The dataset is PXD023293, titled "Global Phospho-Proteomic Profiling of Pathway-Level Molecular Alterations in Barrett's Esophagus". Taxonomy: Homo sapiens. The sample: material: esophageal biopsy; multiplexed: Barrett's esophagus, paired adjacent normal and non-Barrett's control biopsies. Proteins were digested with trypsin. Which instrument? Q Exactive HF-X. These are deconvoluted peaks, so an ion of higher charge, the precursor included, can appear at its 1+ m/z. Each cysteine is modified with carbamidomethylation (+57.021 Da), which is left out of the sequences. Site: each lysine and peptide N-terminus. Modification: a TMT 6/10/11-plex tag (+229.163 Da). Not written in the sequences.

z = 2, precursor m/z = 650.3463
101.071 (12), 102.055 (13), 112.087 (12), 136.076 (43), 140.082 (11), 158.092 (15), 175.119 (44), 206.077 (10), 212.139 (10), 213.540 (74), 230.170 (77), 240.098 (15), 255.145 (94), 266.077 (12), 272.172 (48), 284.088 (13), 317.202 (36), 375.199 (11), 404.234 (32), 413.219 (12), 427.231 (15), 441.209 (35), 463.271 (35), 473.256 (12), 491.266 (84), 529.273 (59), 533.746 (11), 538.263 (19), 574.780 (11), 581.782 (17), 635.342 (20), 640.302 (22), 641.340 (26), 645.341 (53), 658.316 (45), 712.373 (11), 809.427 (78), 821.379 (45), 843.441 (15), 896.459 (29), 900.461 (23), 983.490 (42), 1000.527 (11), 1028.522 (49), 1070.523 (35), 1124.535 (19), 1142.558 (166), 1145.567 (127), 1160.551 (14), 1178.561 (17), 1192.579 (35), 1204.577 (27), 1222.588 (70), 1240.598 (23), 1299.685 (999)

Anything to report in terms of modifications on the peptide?
No reportable modification.

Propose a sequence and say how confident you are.
SSSPGPTGQPR (prob. 99%)

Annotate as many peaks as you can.
175.119 [y(1)], 272.172 [y(2)], 712.373 [y(7)], 809.427 [y(8)], 896.459 [y(9)], 983.490 [y(10)], 317.202 [b(1)], 404.234 [b(2)], 491.266 [b(3)], 645.341 [b(5)], 843.441 [b(7)], 900.461 [b(8)], 1028.522 [b(9)], 158.092 [y(1)-NH3], 255.145 [y(2)-NH3], 473.256 [b(3)-H2O], 463.271 [a(3)], 1000.527 [a(9)], 641.340 [precursor-H2O 2+], 1299.685 [precursor], 538.263 [int PGPTGQ], 101.071 [Q immonium], 112.087 [R-NH3 immonium], 230.170 [intact tag]

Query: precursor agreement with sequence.
The calculated m/z comes out at 650.3464, for an error of -0.1 ppm.